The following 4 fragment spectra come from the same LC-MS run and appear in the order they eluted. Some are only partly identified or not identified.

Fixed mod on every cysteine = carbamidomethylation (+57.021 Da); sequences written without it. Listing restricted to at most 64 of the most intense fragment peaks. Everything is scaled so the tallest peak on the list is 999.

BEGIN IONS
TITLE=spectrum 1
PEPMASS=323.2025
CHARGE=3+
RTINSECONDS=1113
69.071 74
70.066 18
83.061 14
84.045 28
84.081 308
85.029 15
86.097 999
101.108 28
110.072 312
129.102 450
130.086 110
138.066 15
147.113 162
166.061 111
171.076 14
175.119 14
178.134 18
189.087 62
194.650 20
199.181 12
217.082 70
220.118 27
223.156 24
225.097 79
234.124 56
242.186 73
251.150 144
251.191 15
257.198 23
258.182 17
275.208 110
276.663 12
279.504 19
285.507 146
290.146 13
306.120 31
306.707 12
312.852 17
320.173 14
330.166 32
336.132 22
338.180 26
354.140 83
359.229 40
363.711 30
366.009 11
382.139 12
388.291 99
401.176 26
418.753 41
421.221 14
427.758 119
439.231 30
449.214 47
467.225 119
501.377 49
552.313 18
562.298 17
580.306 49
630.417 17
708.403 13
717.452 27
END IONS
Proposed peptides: {"IHSEILKK": "99%"}
Molecular formula: C44H78N12O12; Share of listed intensity explained: 87%; Cleavages seen: 7 of 7
Peak annotations: 84.05: immonium E-H2O; 84.08: immonium K-NH3; 86.10: immonium L/I; 101.11: immonium K; 110.07: immonium H; 129.10: y1-H2O; 130.09: y1-NH3; 147.11: y1; 189.09: int(SE-CO); 194.65: y3(2+); 217.08: int(SE); 223.16: a2; 225.10: int(HS); 242.19: int(LK); 251.15: b2; 251.19: y4(2+); 257.20: y2-H2O; 258.18: y2-NH3; 275.21: y2; 285.51: y7(3+); 306.71: y5-H2O(2+); 320.17: b3-H2O; 330.17: int(SEI); 336.13: int(HSE-H2O); 338.18: b3; 354.14: int(HSE); 359.23: y6(2+); 388.29: y3; 418.75: y7-H2O(2+); 427.76: y7(2+); 439.23: a4; 449.21: b4-H2O; 467.23: b4; 501.38: y4; 552.31: a5; 562.30: b5-H2O; 580.31: b5; 630.42: y5; 717.45: y6

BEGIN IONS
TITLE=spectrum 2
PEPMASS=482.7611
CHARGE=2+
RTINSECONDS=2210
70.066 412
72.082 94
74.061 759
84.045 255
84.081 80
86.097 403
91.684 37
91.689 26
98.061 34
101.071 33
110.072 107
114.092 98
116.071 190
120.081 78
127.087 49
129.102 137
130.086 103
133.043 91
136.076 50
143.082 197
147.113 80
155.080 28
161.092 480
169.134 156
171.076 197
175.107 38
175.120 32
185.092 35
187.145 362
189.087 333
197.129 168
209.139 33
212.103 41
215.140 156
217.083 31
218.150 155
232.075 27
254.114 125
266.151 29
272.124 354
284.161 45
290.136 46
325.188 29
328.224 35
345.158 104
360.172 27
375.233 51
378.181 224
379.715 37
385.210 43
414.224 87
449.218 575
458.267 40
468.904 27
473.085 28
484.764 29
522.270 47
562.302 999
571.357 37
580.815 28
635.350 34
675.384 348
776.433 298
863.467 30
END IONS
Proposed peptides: {"TSTILACAK": "99%"}
Molecular formula: C40H73N11O14S; Share of listed intensity explained: 71%; Cleavages seen: 8 of 8
Peak annotations: 74.06: a1; 84.08: immonium K-NH3; 86.10: immonium L/I; 129.10: y1-H2O; 130.09: y1-NH3; 133.04: immonium C(cam); 147.11: y1; 161.09: a2; 171.08: b2-H2O; 187.15: int(TI-CO); 189.09: b2; 197.13: int(TI-H2O); 215.14: int(TI); 218.15: y2; 232.08: int(AC); 272.12: b3-H2O; 290.14: b3; 328.22: int(TIL); 345.16: int(LAC); 360.17: y3-H2O; 378.18: y3; 379.72: y7-H2O(2+); 385.21: b4-H2O; 449.22: y4; 562.30: y5; 675.38: y6; 776.43: y7; 863.47: y8

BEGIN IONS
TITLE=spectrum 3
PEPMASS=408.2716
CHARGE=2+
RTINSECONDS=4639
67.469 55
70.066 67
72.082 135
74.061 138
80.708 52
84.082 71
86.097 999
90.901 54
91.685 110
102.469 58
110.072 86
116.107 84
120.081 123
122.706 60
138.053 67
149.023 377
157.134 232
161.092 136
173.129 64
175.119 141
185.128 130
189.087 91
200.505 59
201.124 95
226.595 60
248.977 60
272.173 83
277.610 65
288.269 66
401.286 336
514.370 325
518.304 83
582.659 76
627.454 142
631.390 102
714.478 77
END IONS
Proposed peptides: {"TSLLLLR": "50%", "TSLILIR": "50%"}
Peak annotations for the leading candidate: 74.06: a1; 86.10: immonium L/I; 161.09: a2; 173.13: int(SL-CO); 175.12: y1; 189.09: b2; 201.12: int(SL); 401.29: y3; 514.37: y4; 627.45: y5

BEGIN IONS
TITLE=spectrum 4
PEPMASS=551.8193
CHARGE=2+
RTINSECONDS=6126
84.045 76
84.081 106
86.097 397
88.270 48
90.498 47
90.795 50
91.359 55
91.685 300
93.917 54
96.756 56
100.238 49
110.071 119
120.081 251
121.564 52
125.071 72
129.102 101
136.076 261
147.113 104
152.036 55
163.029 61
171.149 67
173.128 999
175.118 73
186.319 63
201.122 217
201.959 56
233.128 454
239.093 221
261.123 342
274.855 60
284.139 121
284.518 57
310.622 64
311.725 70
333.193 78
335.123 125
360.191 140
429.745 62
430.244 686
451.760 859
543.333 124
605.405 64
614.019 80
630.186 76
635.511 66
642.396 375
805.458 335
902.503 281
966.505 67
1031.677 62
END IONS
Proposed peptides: {"SLPYVLPWK": "99%"}
Molecular formula: C56H83N11O12; Share of listed intensity explained: 69%; Cleavages seen: 7 of 8
Peak annotations: 84.08: immonium K-NH3; 86.10: immonium L/I; 129.10: y1-H2O; 136.08: immonium Y; 147.11: y1; 173.13: a2; 201.12: b2; 233.13: int(PY-CO); 261.12: int(PY); 284.14: int(PW); 333.19: y2; 360.19: int(PYV); 430.24: y3; 451.76: y7(2+); 543.33: y4; 642.40: y5; 805.46: y6; 902.50: y7

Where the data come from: The origin of the sample is Homo sapiens. The digest was prepared with trypsin. Ions fragmented via HCD.